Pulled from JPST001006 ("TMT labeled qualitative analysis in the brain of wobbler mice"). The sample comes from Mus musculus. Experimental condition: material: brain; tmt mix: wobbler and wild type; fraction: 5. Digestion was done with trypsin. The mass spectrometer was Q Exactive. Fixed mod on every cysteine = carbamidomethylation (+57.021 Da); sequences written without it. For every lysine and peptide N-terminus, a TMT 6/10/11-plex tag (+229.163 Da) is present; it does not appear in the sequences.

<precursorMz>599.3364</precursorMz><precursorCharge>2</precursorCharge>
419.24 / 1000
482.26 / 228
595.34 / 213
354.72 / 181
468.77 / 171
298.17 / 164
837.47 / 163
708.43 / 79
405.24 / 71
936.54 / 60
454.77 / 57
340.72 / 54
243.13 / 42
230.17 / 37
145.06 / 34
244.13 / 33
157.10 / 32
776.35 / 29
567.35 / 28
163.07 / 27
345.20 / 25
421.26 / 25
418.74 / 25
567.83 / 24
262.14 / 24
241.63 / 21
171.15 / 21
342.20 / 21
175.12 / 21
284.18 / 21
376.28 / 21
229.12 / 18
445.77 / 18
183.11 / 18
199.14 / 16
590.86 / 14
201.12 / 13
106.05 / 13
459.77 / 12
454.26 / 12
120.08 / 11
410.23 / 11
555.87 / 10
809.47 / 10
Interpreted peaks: 106.05 y1 +S, 163.07 y2 +G, 262.14 y3 +V, 345.20 b1 +D, 482.26 b2 +H, 595.34 b3 +I, 708.43 b4 +I, 354.72 b4^2, 837.47 b5 +E, 419.24 b5^2, 936.54 b6 +V, 468.77 b6^2, 145.06 y2-H2O, 244.13 y3-H2O, 410.23 b5-H2O^2, 459.77 b6-H2O^2, 454.26 a2, 567.35 a3, 809.47 a5, 157.10 internal VG, 171.15 internal VV-CO, 199.14 internal VV, 201.12 internal EV-CO, 229.12 internal EV, 243.13 internal IE, 342.20 internal IEV, 230.17 tag ion
Putative IDs:
* DHIIEVVGS (99%)
Modifications: only the fixed ones; Chemical formula: C50[13C]4H89N12[15N]O17; Share of listed intensity explained: 81%; Backbone bonds with an ion: 8 of 8; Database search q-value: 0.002; Organism: Mus musculus; Residues the ladder does not order: none